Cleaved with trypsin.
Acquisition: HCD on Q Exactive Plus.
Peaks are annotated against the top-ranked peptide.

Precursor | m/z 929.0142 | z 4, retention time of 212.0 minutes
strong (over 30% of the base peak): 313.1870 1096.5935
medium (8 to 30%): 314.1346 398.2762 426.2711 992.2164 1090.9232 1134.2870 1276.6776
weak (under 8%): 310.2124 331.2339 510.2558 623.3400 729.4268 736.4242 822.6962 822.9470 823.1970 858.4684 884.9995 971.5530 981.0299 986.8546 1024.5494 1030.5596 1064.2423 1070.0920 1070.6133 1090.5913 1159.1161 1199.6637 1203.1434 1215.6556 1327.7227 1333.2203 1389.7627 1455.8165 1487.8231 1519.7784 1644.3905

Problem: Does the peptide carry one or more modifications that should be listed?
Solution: No reportable modification.

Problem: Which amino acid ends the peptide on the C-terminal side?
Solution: Lysine, K.

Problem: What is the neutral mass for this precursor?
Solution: Using (m/z − 1.00728) × 4, the mass is 3712.028 Da.

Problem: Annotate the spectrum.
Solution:
y3 +LAK: 331.2339
y7: 729.4268
y8 +E: 858.4684
y9 +L: 971.5530
y10 +V: 1070.6133
y11 +E: 1199.6637
y12 +Q: 1327.7227
y13 +K: 1455.8165
y16++ +NKA: 884.9995
y20++: 1070.0920
y22++ +HE: 1203.1434
y23++ +F: 1276.6776
y24++ +I: 1333.2203
y25++ +L: 1389.7627
y27++ +PV: 1487.8231
y27+++: 992.2164
y28+++ +D: 1030.5596
y29+++ +T: 1064.2423
y30++ +P: 1644.3905
y30+++: 1096.5935
y31+++ +I: 1134.2870
b3 +AQL: 313.1870
b4 +I: 426.2711
a4: 398.2762
internal PVL: 310.2124
internal PTD: 314.1346
internal PTDPV: 510.2558
internal PTDPVL: 623.3400

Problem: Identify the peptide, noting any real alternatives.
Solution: {"AQLIPTDPVLIFHELAADNKAKQEVLEAQAQLAK": 0.99}

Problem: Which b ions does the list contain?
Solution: b3 and b4.